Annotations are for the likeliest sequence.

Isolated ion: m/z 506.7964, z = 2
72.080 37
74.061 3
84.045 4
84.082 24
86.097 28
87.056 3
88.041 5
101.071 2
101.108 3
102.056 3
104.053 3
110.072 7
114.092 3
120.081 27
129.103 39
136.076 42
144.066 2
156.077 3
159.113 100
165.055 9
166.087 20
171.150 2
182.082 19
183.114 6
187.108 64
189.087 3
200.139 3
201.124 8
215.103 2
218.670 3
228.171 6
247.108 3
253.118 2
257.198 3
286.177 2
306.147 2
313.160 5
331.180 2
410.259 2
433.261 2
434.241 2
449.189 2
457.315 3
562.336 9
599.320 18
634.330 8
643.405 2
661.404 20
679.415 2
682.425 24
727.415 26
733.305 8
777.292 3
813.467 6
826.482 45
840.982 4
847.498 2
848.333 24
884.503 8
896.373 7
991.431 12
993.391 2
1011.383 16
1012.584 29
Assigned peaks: 72.08 imm V, 74.06 imm T, 84.08 imm K-NH3, 101.11 imm K, 120.08 imm F, 159.11 a2, 166.09 y1, 187.11 b2, 228.17 int(VK), 257.20 int(KK), 286.18 b3, 306.15 int(TGF), 434.24 int(KTGF), 457.32 int(VKKT), 599.32 y5, 682.43 b7-H2O, 727.42 y6, 826.48 y7, 847.50 b8, 1012.58 p
Proposed peptide: SVVKKTGFF
Chance of being right: 0.99
Close rivals: none
Intensity explained: 56%
Source protein: Polyphosphoinositide phosphatase (FIG4, Q92562)
Protein positions: 439-447
Neutral mass: 1011.578 Da

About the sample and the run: Species sampled: Homo sapiens. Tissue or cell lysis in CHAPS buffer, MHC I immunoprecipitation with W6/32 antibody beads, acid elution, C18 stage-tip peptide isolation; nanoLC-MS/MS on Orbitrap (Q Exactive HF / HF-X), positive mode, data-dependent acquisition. Recorded for this sample: extract: MHC class I immunoprecipitated peptides. The peptides were analyzed without enzymatic digestion.